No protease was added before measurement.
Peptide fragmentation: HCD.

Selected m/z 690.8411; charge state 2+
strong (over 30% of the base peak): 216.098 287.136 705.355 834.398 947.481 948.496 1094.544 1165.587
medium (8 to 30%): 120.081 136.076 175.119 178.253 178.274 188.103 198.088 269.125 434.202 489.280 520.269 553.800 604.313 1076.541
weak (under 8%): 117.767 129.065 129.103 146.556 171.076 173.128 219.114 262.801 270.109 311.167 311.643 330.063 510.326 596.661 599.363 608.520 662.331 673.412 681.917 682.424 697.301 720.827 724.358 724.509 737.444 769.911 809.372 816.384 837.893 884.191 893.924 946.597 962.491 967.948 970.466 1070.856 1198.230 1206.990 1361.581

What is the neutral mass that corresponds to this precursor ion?
Computed: 1379.668 Da. Method: (m/z − 1.00728) × 2.

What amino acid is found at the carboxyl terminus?
Arginine [R].

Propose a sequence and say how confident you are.
NTAFLETDSVQR (99%)

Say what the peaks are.
120.08: immonium F | 175.12: y1 | 188.10: a2 | 198.09: b2-H2O | 216.10: b2 | 219.11: int. AF | 269.13: b3-H2O | 270.11: b3-NH3 | 287.14: b3 | 434.20: b4 | 489.28: y4 | 604.31: y5 | 705.36: y6 | 816.38: y7-H2O | 834.40: y7 | 947.48: y8 | 1076.54: y9-H2O | 1094.54: y9 | 1165.59: y10